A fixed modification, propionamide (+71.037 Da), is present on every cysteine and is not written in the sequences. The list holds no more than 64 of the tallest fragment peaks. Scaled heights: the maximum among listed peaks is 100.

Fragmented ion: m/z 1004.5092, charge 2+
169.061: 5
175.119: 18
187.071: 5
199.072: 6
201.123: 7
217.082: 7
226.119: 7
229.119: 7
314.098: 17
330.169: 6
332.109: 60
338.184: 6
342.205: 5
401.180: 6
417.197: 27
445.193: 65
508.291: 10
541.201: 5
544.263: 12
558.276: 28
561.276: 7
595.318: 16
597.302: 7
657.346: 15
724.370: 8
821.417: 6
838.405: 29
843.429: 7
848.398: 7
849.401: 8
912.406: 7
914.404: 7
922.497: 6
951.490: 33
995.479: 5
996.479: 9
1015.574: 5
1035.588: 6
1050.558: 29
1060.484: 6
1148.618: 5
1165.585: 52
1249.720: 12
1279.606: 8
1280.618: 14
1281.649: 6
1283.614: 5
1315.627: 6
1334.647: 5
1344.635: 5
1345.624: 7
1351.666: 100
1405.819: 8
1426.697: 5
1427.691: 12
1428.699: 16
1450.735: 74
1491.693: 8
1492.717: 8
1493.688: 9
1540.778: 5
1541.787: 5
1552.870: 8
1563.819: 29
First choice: DTDIIVWDVINESGLYR (confidence 99%)
Formula: C90H138N22O30
Theoretical neutral mass: 2006.9949 Da
Precursor error: +4.4 ppm
Share of listed intensity explained: 71%
Backbone bonds with an ion: 14 of 16
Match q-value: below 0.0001
Protein's organism: Homo sapiens
Labelled peaks:
y11	1351.666
y12	1450.735
b4	445.193
b3	332.109
y10	1165.585
y8	951.490
y7	838.405
y9	1050.558
y13	1563.819
b5	558.276
a4	417.197
y1	175.119
b3-18	314.098
y5	595.318
b6	657.346
y4	508.291
y6	724.370
int. DI-28	201.123
b2	217.082
b7	843.429
int. DI	229.119
y2	338.184
int. TDI	330.169
b2-18	199.072
int. VWD	401.180
int. DII	342.205
y11-17	1334.647

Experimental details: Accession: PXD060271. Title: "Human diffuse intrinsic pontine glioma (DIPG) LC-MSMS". Origin (species): Homo sapiens. The protein sample was treated with trypsin for digestion. Spectra were acquired by HCD fragmentation; the instrument was Q Exactive HF.